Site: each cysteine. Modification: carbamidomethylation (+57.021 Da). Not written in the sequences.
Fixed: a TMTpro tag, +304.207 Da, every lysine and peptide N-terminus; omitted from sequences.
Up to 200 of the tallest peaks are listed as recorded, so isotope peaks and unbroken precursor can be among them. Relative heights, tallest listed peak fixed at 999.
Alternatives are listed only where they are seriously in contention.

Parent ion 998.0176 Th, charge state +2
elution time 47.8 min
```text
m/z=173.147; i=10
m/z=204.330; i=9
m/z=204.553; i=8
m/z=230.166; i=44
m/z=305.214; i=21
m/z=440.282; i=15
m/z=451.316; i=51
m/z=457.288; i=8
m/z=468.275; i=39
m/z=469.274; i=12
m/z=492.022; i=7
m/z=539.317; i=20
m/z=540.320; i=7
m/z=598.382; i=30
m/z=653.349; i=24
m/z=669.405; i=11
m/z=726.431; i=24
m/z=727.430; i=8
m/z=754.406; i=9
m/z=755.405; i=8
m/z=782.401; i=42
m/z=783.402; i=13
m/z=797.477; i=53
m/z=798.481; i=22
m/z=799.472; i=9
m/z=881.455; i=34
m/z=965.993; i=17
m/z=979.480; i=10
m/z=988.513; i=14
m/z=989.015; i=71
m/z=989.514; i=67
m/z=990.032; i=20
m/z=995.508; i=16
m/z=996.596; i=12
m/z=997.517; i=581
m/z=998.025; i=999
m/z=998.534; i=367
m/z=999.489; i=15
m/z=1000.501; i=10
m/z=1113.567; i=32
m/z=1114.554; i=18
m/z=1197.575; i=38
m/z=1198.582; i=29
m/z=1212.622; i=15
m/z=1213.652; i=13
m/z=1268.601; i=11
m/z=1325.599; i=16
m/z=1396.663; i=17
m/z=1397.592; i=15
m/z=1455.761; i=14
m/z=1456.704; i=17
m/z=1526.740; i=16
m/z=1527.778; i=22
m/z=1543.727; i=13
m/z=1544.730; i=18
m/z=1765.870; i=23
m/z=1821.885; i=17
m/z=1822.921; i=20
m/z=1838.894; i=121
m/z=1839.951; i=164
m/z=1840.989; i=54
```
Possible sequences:
#1 YANEVNSDAGAFK isolated at M+1 | 90%
Chemical formula: C76[13C]14H138N18[15N]4O28
Theoretical neutral mass: 1993.0402 Da
Explained intensity: 80%
Bond coverage: 11 of 12
Observed mass: 1994.021 Da (M+1 peak)
Residues whose order the peaks leave open: S7-D8
What each peak is: [(998.025, "precursor++ M+1"), (997.517, "precursor++"), (998.534, "precursor++ M+2"), (989.015, "precursor-NH3++"), (989.514, "precursor-NH3++ M+1"), (797.477, "y5"), (451.316, "y1"), (782.401, "b4"), (468.275, "b1"), (1197.575, "b8"), (881.455, "b5"), (1113.567, "y8"), (598.382, "y2"), (1198.582, "b8 M+1"), (726.431, "y4"), (653.349, "b3"), (798.481, "y5 M+1"), (305.214, "intact tag"), (539.317, "b2"), (1544.730, "b12 M+1"), (1396.663, "b11"), (995.508, "b6"), (1526.740, "y12"), (1325.599, "b10"), (440.282, "a1"), (988.513, "precursor-H2O++"), (1455.761, "y11"), (783.402, "b4 M+1"), (1543.727, "b12"), (469.274, "b1 M+1"), (1268.601, "b9"), (754.406, "a4"), (755.405, "a4 M+1"), (727.430, "y4 M+1"), (540.320, "b2 M+1")]

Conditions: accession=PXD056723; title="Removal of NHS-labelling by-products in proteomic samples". Species listed for the study: Homo sapiens and Bos taurus. Sample details: strain: Expi293; material: cell line tryptic peptides; treatment: Tris quench. The proteins underwent trypsin digestion. Acquired on Orbitrap Ascend with HCD.